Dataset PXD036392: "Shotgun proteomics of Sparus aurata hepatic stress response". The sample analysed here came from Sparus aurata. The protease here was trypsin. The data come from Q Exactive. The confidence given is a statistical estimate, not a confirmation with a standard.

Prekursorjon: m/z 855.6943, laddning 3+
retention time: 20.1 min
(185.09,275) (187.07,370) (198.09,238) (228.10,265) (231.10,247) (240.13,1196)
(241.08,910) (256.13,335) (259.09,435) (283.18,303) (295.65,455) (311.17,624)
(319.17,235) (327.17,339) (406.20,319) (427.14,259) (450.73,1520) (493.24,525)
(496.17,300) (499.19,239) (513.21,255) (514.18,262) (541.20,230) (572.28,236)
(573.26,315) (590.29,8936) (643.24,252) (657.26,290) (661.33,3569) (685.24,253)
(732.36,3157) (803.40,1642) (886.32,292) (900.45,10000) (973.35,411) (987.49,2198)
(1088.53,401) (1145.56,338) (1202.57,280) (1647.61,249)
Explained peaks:
m/z 319.17: y3
m/z 406.20: y4
m/z 493.24: y5
m/z 590.29: y6
m/z 295.65: y6²⁺
m/z 661.33: y7
m/z 732.36: y8
m/z 803.40: y9
m/z 900.45: y10
m/z 450.73: y10²⁺
m/z 987.49: y11
m/z 1088.53: y12
m/z 1145.56: y13
m/z 1202.57: y14
m/z 259.09: b2
m/z 572.28: y6-H2O
m/z 573.26: y6-NH3
m/z 241.08: b2-H2O
m/z 427.14: b4-H2O
m/z 514.18: b5-H2O
m/z 685.24: b8-H2O
m/z 886.32: b11-H2O
m/z 973.35: b12-H2O
m/z 1647.61: b22-H2O
m/z 231.10: a2
m/z 185.09: int SP
m/z 187.07: int EG
m/z 240.13: int PAA
m/z 256.13: int SPA
m/z 311.17: int PAAA
m/z 327.17: int SPAA
Putative peptide: EEEGSGGGGGSSGSGGGGGGTSPAAAPSSGSR
Confidence: 0.90
Close rivals: -
Modifications: none; Elemental formula: C96H153N35O48; Theoretical neutral mass: 2564.0607 Da; Matched intensity: 94%; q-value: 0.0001; Protein's organism: Sparus aurata; Order not fixed by the main ion series: E3-G18, G30-R32